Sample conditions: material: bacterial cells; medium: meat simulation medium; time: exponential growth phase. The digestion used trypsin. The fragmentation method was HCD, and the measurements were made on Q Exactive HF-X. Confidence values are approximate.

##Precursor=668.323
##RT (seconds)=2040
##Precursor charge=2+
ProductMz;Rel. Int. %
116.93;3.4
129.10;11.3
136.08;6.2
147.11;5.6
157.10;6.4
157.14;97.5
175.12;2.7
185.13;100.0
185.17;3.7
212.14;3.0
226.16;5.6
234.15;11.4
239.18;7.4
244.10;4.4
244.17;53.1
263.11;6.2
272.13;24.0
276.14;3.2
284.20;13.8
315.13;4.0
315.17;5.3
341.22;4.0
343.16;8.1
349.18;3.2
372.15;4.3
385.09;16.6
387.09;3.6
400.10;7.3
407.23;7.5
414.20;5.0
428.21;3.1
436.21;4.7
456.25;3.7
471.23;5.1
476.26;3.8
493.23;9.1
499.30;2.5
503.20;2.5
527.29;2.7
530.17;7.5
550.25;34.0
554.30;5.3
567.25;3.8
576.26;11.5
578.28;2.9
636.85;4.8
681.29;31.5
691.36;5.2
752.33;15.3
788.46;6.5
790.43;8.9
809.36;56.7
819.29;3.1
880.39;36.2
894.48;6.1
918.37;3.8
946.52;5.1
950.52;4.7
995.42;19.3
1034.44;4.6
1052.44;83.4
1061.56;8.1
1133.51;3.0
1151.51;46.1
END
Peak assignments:
147.11	y1 +K
234.15	y2 +S
349.18	y3 +D
436.21	y4 +S
493.23	y5 +G
550.25	y6 +G
681.29	y7 +M
752.33	y8 +A
809.36	y9 +G
880.39	y10 +A
995.42	y11 +D
1052.44	y12 +G
1151.51	y13 +V
576.26	y13++
185.13	b2 +AI
284.20	b3 +V
341.22	b4 +G
456.25	b5 +D
527.29	b6 +A
129.10	y1-H2O
1034.44	y12-H2O
567.25	y13-H2O++
157.14	a2
499.30	a6
157.10	internal VG
244.10	internal GDA
272.13	internal VGD
315.13	internal DAGA
343.16	internal VGDA
Peptide call: AIVGDAGAMGGSDSK (almost certain)
Intensity explained: 74% | Bonds covered: 13 of 14 | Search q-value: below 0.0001 | Observed mass: 1334.631 Da | Stretches of unproven order: A1-I2
Looks chimeric with: M[Oxidation]KDGVVIMNASR [z=2] - y1 175.12, b2 276.14, y5 578.28, y6 691.36, y7 790.43, y9 946.52, y10 1061.56